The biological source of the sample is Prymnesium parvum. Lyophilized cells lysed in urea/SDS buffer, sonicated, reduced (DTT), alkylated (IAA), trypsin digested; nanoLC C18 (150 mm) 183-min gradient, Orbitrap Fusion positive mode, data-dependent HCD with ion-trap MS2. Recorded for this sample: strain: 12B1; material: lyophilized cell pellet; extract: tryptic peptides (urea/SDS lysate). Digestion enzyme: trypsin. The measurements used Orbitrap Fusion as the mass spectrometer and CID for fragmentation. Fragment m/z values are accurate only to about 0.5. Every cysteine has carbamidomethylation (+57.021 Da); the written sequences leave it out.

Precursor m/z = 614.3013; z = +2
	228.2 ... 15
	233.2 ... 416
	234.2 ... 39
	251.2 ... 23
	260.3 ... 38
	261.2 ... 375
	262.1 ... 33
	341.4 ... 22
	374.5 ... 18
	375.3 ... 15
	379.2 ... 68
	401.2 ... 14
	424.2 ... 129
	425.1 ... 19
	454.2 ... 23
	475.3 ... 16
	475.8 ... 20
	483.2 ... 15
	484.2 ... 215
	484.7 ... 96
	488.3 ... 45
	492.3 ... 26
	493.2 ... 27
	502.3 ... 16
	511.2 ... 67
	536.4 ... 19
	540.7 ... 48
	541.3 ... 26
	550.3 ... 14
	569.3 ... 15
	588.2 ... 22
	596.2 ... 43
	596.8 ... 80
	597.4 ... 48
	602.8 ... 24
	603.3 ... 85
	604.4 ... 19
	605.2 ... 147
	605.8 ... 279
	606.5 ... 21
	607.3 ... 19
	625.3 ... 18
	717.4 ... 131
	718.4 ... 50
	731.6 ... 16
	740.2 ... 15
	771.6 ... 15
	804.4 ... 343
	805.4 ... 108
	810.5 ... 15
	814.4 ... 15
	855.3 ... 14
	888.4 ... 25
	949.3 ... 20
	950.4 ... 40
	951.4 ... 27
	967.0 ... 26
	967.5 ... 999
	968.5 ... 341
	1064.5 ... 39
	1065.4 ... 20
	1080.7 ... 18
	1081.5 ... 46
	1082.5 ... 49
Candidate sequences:
1) FLYSNDNNIK | 0.99
Formula: C55H82N14O18
Monoisotopic mass: 1226.5932 Da
Share of listed intensity explained: 67%
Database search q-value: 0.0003
Protein match: 26S proteasome non-ATPase regulatory subunit 2 homolog (AB1Y20_005134, A0AB34J3F8)
Location: 420-429
Peaks accounted for:
- a(2), 233.2
- y(2), 260.3
- b(2), 261.2
- b(3), 424.2
- b(3) isotope, 425.1
- y(8) 2+, 484.2
- y(4), 488.3
- b(4)-H2O, 493.2
- b(4), 511.2
- y(9) 2+, 540.7
- a(5), 597.4
- y(5), 603.3
- y(5) isotope, 604.4
- prec-H2O 2+, 605.2
- b(5), 625.3
- y(6), 717.4
- y(6) isotope, 718.4
- y(7), 804.4
- y(7) isotope, 805.4
- y(8), 967.5
- b(9)-NH3, 1064.5
- b(9)-NH3 isotope, 1065.4
- b(9), 1081.5